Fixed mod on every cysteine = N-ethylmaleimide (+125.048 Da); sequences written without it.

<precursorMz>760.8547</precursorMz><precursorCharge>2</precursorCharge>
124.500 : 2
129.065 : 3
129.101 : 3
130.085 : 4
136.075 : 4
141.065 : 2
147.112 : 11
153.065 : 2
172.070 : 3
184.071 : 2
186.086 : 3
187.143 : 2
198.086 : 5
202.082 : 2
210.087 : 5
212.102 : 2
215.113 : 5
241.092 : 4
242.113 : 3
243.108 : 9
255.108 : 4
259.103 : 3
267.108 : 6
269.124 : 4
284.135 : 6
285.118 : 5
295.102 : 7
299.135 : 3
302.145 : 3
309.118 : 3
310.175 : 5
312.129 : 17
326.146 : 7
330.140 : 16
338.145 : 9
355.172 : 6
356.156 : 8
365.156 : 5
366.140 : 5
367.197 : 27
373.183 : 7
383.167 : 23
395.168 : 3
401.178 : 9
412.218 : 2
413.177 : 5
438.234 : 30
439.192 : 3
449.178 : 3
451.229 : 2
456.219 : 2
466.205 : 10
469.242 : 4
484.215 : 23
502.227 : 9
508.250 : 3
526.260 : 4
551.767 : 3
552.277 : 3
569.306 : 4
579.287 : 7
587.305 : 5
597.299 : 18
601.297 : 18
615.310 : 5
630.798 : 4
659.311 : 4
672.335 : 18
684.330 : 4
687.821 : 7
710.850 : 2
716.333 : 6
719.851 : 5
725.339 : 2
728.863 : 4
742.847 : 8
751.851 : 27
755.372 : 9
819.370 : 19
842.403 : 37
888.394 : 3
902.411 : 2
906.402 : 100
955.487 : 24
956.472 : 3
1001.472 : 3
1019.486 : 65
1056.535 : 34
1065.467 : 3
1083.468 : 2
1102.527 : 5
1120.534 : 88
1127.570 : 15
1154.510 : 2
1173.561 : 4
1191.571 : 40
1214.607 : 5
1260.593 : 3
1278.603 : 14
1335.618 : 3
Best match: AGGGSATLSM[Oxidation]AYAGYK
How sure: very high, 99%
Calculated monoisotopic mass: 1519.6977 Da; Mass error: -1.9 ppm; Explained intensity: 81%; Cleavages seen: 15 of 15; Order not fixed by the main ion series: none
Identified fragments:
ion	m/z
b2	129.07
y1-H2O	129.10
y1-NH3	130.09
immonium Y	136.08
y1	147.11
int. GGG	172.07
int. GGS-H2O	184.07
b3	186.09
int. GGS	202.08
a4	215.11
b4	243.11
int. GGGS	259.10
a5	302.15
y2	310.18
b5-H2O	312.13
b5	330.14
y3	367.20
a6	373.18
b6-H2O	383.17
b6	401.18
y4	438.23
b7-H2O	484.22
b7	502.23
y10-H2O++	551.77
b8-H2O	597.30
y5	601.30
b8	615.31
y12-H2O++	630.80
y13-H2O++	659.31
y6	672.34
b9-H2O	684.33
y14-H2O++	687.82
y15-H2O++	716.33
y15++	725.34
precursor-H2O++	751.85
y7-CH4SO	755.37
y7	819.37
y8-CH4SO	842.40
y8-H2O	888.39
b11-H2O	902.41
y8	906.40
y9-CH4SO	955.49
y9-H2O	1001.47
y9	1019.49
y10-CH4SO	1056.54
b12-H2O	1065.47
b12	1083.47
y10-H2O	1102.53
y10	1120.53
y11-CH4SO	1127.57
b13	1154.51
y11-H2O	1173.56
y11	1191.57
y12-CH4SO	1214.61
y12-H2O	1260.59
y12	1278.60
y13	1335.62

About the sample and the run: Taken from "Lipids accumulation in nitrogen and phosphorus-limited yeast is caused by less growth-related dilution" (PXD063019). Organisms in this study: Yarrowia lipolytica and Rhodotorula toruloides. Experimental condition: strain: IFO0880; material: cells; method: label-free data-dependent acquisition, Orbitrap Fusion Lumos. The protease here was trypsin. MS2 fragmentation method: HCD.